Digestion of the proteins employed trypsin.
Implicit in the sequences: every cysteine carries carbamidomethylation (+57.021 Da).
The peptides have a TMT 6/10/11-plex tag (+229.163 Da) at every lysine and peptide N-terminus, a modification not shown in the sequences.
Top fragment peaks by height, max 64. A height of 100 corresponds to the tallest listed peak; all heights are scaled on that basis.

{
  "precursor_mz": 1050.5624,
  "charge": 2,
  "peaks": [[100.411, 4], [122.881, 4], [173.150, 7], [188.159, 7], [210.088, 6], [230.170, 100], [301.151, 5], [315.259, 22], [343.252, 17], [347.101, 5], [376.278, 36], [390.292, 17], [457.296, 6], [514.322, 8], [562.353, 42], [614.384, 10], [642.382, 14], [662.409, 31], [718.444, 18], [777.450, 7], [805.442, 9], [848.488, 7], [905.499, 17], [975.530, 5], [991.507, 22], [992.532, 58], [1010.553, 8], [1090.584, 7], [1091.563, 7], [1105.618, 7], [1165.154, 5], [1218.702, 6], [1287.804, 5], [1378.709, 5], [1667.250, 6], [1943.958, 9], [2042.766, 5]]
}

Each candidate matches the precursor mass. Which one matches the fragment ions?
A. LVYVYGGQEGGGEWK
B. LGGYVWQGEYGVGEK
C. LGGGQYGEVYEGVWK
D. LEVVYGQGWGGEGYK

Option C.

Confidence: confident, 99%
Assigned peaks: [(376.278, "y1"), (562.353, "y2"), (718.444, "y4"), (1010.553, "y6"), (343.252, "b1"), (457.296, "b3"), (514.322, "b4"), (642.382, "b5"), (805.442, "b6"), (991.507, "b8"), (1090.584, "b9"), (992.532, "y6-18"), (315.259, "a1"), (614.384, "a5"), (777.450, "a6"), (230.170, "tag ion")]